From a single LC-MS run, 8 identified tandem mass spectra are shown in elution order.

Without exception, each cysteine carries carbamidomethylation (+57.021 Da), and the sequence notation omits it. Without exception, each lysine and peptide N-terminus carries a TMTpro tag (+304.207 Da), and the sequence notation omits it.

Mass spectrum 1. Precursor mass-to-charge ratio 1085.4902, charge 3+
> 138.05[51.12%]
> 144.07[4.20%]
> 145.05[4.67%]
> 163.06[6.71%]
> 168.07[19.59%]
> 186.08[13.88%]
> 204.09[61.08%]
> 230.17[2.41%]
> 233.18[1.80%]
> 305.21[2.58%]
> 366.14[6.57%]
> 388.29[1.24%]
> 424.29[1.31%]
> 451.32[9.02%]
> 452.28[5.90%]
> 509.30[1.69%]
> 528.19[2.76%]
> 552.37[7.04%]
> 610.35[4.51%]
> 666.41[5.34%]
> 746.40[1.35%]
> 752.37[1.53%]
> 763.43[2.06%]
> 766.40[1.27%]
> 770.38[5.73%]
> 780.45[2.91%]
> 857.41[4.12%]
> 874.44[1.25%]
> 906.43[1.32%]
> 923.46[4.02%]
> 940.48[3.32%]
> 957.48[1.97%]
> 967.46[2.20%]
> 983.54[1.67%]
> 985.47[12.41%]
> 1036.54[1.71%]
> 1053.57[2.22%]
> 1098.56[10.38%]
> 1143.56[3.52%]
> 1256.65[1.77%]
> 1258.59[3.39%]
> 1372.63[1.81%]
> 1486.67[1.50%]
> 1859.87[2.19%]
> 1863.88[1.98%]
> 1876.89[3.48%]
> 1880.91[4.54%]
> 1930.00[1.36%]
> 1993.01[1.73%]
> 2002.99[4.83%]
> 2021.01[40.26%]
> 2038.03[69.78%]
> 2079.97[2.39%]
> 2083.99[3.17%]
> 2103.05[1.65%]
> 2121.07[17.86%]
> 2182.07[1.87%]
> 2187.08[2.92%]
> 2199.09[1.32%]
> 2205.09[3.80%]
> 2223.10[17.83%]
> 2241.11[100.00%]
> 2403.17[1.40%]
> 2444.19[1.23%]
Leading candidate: FGTCSQLCN(+1216.42)NTK
Estimated confidence: high
Other candidates: none
Elemental formula: C119[13C]14H218N22[15N]4O62S2; Calculated monoisotopic mass: 3253.4497 Da; Backbone bonds with an ion: 11 of 11; Organism: Rattus norvegicus
Ions assigned: [(138.05, "ox HexNAc fragment"), (144.07, "ox HexNAc fragment"), (168.07, "ox HexNAc-2H2O"), (186.08, "ox HexNAc-H2O"), (204.09, "ox HexNAc"), (305.21, "tag ion"), (366.14, "ox HexHexNAc"), (424.29, "a1"), (451.32, "y1"), (452.28, "b1"), (509.30, "b2"), (528.19, "ox Hex2HexNAc"), (552.37, "y2"), (610.35, "b3"), (666.41, "y3"), (752.37, "b4-18"), (763.43, "y4-17"), (770.38, "b4"), (780.45, "y4"), (857.41, "b5"), (923.46, "y5-17"), (940.48, "y5"), (957.48, "a6"), (967.46, "b6-18"), (985.47, "b6"), (1036.54, "y6-17"), (1053.57, "y6"), (1098.56, "b7"), (1258.59, "b8"), (1372.63, "b9"), (1486.67, "b10"), (2038.03, "Y0"), (2241.11, "Y1"), (2444.19, "Y2")]

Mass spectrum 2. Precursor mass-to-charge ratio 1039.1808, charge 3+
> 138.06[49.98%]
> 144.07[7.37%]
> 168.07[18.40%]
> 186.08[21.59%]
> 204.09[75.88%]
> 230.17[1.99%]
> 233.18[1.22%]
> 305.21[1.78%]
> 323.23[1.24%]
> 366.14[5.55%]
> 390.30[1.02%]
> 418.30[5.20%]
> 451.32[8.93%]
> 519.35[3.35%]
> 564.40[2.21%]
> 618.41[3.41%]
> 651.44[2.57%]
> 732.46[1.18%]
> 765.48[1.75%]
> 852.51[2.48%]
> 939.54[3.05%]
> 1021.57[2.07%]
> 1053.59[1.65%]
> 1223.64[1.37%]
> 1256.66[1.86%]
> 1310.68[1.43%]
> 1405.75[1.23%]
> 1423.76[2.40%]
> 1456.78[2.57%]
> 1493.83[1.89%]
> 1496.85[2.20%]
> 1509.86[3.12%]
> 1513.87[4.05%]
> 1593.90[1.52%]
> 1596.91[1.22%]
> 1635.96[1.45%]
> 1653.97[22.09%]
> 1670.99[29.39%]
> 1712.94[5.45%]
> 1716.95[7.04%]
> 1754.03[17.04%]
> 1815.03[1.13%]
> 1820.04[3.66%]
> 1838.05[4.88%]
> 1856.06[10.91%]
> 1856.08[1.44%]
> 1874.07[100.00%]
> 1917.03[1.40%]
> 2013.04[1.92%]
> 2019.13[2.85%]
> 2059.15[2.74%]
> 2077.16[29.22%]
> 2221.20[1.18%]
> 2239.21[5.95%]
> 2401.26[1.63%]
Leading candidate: LTVNSSNSIK carrying about 1445 Da of N-glycan of unsettled composition
Estimated confidence: high
Other candidates: none
Ions assigned: [(138.06, "ox HexNAc fragment"), (144.07, "ox HexNAc fragment"), (168.07, "ox HexNAc-2H2O"), (186.08, "ox HexNAc-H2O"), (204.09, "ox HexNAc"), (305.21, "tag ion"), (366.14, "ox HexHexNAc"), (390.30, "a1"), (418.30, "b1"), (451.32, "y1"), (519.35, "b2"), (564.40, "y2"), (618.41, "b3"), (651.44, "y3"), (732.46, "b4"), (765.48, "y4"), (852.51, "y5"), (939.54, "y6"), (1053.59, "y7"), (1670.99, "Y0"), (1874.07, "Y1"), (2077.16, "Y2"), (2239.21, "Y3"), (2401.26, "Y4")]

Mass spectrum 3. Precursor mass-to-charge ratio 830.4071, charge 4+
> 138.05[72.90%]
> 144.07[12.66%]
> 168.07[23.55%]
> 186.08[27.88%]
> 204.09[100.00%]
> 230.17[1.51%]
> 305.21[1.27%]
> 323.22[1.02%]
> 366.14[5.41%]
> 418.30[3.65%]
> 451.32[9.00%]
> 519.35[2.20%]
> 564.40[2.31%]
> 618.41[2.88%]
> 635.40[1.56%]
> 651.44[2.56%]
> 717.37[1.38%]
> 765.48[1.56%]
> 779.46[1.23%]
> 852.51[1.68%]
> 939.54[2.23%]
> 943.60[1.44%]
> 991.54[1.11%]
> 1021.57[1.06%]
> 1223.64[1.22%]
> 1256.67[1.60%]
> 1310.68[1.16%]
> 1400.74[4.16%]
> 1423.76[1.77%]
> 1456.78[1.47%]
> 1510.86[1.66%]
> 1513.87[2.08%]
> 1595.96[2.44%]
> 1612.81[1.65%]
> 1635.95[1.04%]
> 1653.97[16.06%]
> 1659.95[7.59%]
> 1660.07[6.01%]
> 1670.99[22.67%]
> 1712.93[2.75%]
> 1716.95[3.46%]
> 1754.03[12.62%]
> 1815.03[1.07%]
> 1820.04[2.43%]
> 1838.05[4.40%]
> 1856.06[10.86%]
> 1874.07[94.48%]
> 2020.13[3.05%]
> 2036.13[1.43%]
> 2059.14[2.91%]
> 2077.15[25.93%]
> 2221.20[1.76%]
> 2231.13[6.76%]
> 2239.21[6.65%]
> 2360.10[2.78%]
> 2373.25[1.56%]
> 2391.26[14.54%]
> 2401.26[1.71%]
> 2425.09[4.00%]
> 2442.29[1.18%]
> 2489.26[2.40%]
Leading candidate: LTVN(+1647.61)SSNSIK
Estimated confidence: high
Other candidates: none
Elemental formula: C124[13C]14H234N20[15N]4O67; Calculated monoisotopic mass: 3317.5992 Da; Backbone bonds with an ion: 9 of 9
Ions assigned: [(138.05, "ox HexNAc fragment"), (144.07, "ox HexNAc fragment"), (168.07, "ox HexNAc-2H2O"), (186.08, "ox HexNAc-H2O"), (204.09, "ox HexNAc"), (305.21, "tag ion"), (366.14, "ox HexHexNAc"), (418.30, "b1"), (451.32, "y1"), (519.35, "b2"), (564.40, "y2"), (618.41, "b3"), (651.44, "y3"), (765.48, "y4"), (852.51, "y5"), (939.54, "y6"), (1670.99, "Y0"), (1874.07, "Y1"), (2020.13, "Y1+Fuc"), (2077.15, "Y2"), (2239.21, "Y3"), (2401.26, "Y4")]

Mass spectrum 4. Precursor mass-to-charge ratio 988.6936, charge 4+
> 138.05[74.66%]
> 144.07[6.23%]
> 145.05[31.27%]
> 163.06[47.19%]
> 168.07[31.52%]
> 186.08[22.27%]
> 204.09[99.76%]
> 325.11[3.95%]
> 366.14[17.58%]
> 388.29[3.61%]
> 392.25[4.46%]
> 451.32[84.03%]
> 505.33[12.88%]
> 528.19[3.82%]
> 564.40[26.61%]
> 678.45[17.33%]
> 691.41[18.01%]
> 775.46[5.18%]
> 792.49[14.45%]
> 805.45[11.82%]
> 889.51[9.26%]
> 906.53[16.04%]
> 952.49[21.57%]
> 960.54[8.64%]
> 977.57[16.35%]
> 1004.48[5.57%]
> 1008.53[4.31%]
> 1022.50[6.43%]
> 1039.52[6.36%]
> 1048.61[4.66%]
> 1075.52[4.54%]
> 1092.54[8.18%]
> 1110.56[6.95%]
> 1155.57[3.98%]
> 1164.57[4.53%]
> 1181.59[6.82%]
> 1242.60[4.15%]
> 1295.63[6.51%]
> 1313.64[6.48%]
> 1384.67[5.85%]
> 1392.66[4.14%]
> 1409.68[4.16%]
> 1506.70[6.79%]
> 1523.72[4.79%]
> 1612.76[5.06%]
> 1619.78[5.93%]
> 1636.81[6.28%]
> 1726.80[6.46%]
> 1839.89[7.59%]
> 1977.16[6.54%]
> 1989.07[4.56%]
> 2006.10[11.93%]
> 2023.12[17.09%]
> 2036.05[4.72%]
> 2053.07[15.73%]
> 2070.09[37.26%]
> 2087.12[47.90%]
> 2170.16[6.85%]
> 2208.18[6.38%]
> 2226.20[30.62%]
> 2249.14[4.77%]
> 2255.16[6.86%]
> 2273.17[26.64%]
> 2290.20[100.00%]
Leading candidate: SLWN(+1864.63)M(+15.99)SAANNNIK
Estimated confidence: high
Other candidates: none
Elemental formula: C148[13C]14H265N23[15N]4O82S; Calculated monoisotopic mass: 3950.7468 Da; Backbone bonds with an ion: 12 of 12
Ions assigned: [(138.05, "ox HexNAc fragment"), (144.07, "ox HexNAc fragment"), (168.07, "ox HexNAc-2H2O"), (186.08, "ox HexNAc-H2O"), (204.09, "ox HexNAc"), (366.14, "ox HexHexNAc"), (392.25, "b1"), (451.32, "y1"), (505.33, "b2"), (528.19, "ox Hex2HexNAc"), (564.40, "y2"), (678.45, "y3"), (691.41, "b3"), (775.46, "y4-17"), (792.49, "y4"), (805.45, "b4"), (889.51, "y5-17"), (906.53, "y5"), (952.49, "b5"), (960.54, "y6-17"), (977.57, "y6"), (1022.50, "b6-17"), (1039.52, "b6"), (1048.61, "y7"), (1092.54, "b7-18"), (1110.56, "b7"), (1164.57, "b8-17"), (1181.59, "b8"), (1295.63, "b9"), (1392.66, "b10-17"), (1409.68, "b10"), (1506.70, "b11-17"), (1523.72, "b11"), (1619.78, "b12-17"), (1636.81, "b12"), (2087.12, "Y0"), (2290.20, "Y1")]

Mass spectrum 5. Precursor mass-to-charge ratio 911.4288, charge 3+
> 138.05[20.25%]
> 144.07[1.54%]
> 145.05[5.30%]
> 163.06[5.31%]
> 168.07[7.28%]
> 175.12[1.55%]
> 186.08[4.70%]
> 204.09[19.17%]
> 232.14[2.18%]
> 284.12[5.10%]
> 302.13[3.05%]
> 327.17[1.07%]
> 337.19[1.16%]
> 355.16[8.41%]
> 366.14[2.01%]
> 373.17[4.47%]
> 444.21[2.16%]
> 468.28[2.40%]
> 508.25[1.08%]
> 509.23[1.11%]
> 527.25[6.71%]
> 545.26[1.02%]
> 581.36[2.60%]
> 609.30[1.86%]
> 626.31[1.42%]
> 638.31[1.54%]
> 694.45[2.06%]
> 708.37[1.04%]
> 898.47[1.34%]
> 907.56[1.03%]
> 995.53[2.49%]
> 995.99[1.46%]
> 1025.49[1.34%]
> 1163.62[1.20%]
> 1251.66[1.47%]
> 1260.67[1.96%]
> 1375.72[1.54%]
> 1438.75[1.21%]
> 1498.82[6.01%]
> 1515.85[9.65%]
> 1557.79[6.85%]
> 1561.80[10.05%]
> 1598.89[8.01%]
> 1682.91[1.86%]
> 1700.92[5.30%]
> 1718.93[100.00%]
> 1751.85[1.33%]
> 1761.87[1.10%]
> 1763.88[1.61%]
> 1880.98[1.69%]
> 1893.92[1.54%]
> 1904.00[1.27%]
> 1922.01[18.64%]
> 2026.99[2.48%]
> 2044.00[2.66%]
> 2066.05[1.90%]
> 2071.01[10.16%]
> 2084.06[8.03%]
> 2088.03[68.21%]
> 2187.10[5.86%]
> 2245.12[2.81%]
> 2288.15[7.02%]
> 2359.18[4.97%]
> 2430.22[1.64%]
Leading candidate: YLIN(+1216.42)VTFEGR
Estimated confidence: high
Other candidates: none
Elemental formula: C110[13C]7H187N17[15N]2O54; Calculated monoisotopic mass: 2731.2646 Da; Backbone bonds with an ion: 8 of 9; Organism: Rattus norvegicus
Ions assigned: [(138.05, "ox HexNAc fragment"), (144.07, "ox HexNAc fragment"), (168.07, "ox HexNAc-2H2O"), (175.12, "y1"), (186.08, "ox HexNAc-H2O"), (204.09, "ox HexNAc"), (232.14, "y2"), (366.14, "ox HexHexNAc"), (468.28, "b1"), (508.25, "y4"), (581.36, "b2"), (609.30, "y5"), (694.45, "b3"), (708.37, "y6"), (907.56, "b5"), (1515.85, "Y0"), (1718.93, "Y1"), (1922.01, "Y2"), (2084.06, "Y3")]

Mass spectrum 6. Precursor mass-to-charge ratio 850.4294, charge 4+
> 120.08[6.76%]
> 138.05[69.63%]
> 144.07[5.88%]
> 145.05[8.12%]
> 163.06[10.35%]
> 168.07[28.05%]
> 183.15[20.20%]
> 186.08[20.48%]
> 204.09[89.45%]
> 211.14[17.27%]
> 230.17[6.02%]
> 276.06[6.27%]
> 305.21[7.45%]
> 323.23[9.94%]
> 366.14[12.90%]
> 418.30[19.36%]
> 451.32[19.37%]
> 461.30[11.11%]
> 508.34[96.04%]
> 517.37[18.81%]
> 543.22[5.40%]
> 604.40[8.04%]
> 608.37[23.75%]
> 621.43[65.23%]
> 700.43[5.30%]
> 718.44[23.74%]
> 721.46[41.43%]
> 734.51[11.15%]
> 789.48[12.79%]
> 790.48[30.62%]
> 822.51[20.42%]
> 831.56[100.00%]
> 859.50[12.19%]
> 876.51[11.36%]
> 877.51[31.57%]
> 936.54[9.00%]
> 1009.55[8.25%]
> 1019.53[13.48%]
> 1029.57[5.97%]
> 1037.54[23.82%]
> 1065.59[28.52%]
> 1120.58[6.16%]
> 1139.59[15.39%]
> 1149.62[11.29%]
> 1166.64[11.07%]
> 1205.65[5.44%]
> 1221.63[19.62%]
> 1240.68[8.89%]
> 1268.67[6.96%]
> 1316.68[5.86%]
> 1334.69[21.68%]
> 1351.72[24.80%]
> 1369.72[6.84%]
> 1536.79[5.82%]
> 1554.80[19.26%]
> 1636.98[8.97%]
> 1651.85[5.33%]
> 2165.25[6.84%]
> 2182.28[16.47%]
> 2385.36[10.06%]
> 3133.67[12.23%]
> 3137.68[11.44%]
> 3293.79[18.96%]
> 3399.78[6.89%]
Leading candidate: GVFITN(+1216.42)ETGQPLIGK
Estimated confidence: high
Other candidates: none
Elemental formula: C133[13C]14H242N22[15N]4O63; Calculated monoisotopic mass: 3397.6883 Da; Backbone bonds with an ion: 12 of 14; Organism: Rattus norvegicus
Ions assigned: [(120.08, "Imm-F"), (138.05, "ox HexNAc fragment"), (144.07, "ox HexNAc fragment"), (168.07, "ox HexNAc-2H2O"), (183.15, "int PL-28"), (186.08, "ox HexNAc-H2O"), (204.09, "ox HexNAc"), (211.14, "int PL"), (305.21, "tag ion"), (366.14, "ox HexHexNAc"), (451.32, "y1"), (461.30, "b2"), (508.34, "y2"), (604.40, "y3-17"), (608.37, "b3"), (621.43, "y3"), (721.46, "b4"), (734.51, "y4"), (822.51, "b5"), (831.56, "y5"), (936.54, "b6"), (1065.59, "b7"), (1149.62, "b8-17"), (1166.64, "b8"), (1205.65, "b9-18"), (1334.69, "b10-17"), (1351.72, "b10"), (2182.28, "Y0"), (2385.36, "Y1")]

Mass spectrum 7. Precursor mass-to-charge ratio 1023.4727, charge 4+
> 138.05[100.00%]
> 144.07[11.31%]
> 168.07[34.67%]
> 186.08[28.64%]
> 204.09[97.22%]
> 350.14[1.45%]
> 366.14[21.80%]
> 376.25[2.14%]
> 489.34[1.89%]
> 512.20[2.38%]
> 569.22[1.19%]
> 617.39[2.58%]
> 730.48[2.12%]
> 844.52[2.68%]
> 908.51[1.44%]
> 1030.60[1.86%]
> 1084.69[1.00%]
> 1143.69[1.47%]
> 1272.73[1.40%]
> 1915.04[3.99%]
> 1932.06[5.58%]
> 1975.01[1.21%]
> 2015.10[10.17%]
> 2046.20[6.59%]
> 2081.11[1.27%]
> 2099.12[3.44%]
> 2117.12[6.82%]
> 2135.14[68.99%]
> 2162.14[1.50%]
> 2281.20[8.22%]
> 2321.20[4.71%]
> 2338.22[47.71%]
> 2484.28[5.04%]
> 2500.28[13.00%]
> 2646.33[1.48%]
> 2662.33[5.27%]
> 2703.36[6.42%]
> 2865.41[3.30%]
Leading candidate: ALQLNWLENGNLSR plus an N-glycan near 2159 Da; its composition is open
Estimated confidence: high
Other candidates: none
Ions assigned: [(138.05, "ox HexNAc fragment"), (144.07, "ox HexNAc fragment"), (168.07, "ox HexNAc-2H2O"), (186.08, "ox HexNAc-H2O"), (204.09, "ox HexNAc"), (366.14, "ox HexHexNAc"), (376.25, "b1"), (489.34, "b2"), (512.20, "ox HexHexNAcFuc"), (617.39, "b3"), (730.48, "b4"), (844.52, "b5"), (1030.60, "b6"), (1143.69, "b7"), (1272.73, "b8"), (1932.06, "Y0"), (2135.14, "Y1"), (2281.20, "Y1+Fuc"), (2338.22, "Y2"), (2484.28, "Y2+Fuc"), (2500.28, "Y3"), (2662.33, "Y4")]

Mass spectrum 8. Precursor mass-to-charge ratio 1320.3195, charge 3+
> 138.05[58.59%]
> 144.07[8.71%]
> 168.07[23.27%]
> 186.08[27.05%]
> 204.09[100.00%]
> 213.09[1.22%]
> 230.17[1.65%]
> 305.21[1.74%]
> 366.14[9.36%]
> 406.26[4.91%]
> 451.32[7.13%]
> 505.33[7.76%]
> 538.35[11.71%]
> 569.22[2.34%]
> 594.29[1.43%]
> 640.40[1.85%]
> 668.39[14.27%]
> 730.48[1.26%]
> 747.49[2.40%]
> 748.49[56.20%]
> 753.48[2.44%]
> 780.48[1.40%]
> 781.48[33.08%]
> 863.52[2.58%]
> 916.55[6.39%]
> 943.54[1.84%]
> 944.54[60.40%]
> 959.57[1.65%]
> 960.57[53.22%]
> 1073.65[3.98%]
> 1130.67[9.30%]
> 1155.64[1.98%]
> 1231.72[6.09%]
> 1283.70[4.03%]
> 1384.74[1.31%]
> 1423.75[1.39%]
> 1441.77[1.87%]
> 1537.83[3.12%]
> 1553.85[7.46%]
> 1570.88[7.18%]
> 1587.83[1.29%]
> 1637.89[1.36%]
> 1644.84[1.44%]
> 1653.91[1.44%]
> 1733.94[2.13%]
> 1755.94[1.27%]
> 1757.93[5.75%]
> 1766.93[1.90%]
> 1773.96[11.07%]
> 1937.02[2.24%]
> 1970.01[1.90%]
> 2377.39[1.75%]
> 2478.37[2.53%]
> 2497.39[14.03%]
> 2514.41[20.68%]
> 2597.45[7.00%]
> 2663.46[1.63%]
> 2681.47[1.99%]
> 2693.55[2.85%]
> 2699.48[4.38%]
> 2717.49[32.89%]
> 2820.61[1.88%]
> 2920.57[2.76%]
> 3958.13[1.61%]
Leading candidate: TVYLYPNQTGLPDPLSK plus an N-glycan near 1445 Da; its composition is open
Estimated confidence: high
Other candidates: none
Ions assigned: [(138.05, "ox HexNAc fragment"), (144.07, "ox HexNAc fragment"), (168.07, "ox HexNAc-2H2O"), (186.08, "ox HexNAc-H2O"), (204.09, "ox HexNAc"), (213.09, "int PD"), (305.21, "tag ion"), (366.14, "ox HexHexNAc"), (406.26, "b1"), (451.32, "y1"), (505.33, "b2"), (538.35, "y2"), (640.40, "a3"), (668.39, "b3"), (730.48, "y4-18"), (748.49, "y4"), (753.48, "a4"), (781.48, "b4"), (863.52, "y5"), (916.55, "a5"), (943.54, "y6-17"), (944.54, "b5"), (960.57, "y6"), (1073.65, "y7"), (1130.67, "y8"), (1155.64, "b7"), (1231.72, "y9"), (1283.70, "b8"), (1384.74, "b9"), (1423.75, "b10-18"), (1441.77, "b10"), (1537.83, "b11-17"), (1553.85, "y12-17"), (1570.88, "y12"), (1733.94, "y13"), (1766.93, "b13"), (2514.41, "Y0"), (2717.49, "Y1"), (2920.57, "Y2")]

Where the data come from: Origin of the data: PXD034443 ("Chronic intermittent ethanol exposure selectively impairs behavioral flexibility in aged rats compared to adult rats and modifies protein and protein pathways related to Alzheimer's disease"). organism=Rattus norvegicus. Proteins were cut into peptides with trypsin. Acquired on Q Exactive HF.